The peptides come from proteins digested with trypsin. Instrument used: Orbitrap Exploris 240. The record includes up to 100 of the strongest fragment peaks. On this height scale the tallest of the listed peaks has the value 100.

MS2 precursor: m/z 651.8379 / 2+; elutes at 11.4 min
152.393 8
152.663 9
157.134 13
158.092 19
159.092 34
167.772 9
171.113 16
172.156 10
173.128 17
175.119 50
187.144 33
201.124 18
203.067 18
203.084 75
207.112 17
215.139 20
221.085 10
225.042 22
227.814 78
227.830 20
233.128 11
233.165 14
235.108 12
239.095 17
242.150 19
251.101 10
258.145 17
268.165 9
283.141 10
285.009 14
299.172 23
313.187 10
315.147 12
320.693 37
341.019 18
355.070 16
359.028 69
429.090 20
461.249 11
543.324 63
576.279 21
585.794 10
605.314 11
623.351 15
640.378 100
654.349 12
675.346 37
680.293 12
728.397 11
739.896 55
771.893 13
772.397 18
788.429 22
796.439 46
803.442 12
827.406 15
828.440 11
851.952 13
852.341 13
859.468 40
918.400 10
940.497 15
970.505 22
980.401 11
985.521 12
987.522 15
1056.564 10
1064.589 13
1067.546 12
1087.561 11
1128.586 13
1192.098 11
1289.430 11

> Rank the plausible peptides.
SDIQAIVDWQK
Certainty: 0.99

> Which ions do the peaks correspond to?
461.249 → y3 +WQK
576.279 → y4 +D
675.346 → y5 +V
788.429 → y6 +I
859.468 → y7 +A
987.522 → y8 +Q
203.067 → b2 +SD
258.145 → y2-NH3
970.505 → y8-NH3
159.092 → immonium W

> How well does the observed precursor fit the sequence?
Against the calculated m/z of 651.8381, the error is -0.2 ppm.

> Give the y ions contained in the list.
y3, y4, y5, y6, y7 and y8.

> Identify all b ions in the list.
b2.

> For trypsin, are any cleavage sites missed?
No.